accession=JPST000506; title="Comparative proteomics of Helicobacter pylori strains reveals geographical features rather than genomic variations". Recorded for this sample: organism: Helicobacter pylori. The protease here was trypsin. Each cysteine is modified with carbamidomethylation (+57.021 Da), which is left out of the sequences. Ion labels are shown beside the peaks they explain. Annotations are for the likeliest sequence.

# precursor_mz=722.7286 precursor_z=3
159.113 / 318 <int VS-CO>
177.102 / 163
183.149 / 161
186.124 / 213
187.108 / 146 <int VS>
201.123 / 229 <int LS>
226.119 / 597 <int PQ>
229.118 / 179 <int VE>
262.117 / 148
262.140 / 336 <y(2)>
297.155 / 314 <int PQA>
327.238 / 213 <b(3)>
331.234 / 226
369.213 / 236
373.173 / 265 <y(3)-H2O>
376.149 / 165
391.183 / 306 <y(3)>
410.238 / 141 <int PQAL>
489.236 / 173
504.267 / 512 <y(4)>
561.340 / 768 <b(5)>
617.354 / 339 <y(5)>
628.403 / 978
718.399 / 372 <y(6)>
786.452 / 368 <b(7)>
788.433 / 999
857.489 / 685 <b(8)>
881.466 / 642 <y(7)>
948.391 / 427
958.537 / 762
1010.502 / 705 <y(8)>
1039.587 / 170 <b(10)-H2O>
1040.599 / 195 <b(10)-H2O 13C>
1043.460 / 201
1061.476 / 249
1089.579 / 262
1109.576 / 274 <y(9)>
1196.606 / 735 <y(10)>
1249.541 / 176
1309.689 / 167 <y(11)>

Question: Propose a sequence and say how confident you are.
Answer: {"KVVSFPQALSVEYTLLEDK": "confident, 99%"}

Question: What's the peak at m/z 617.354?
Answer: The m/z 617.354 peak is y(5), meaning the last 5 residues (LLEDK), charge 1+.

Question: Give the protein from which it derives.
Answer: KH domain-containing protein (F7209_06180, A0ABD6HJ67, Helicobacter pylori), residues 33 to 51 (not unique: other genes encoding it, 9).

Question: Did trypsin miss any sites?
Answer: Missed cleavage count: 1; located after K1.

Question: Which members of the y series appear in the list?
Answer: y2, y3, y4, y5, y6, y7, y8, y9, y10 and y11.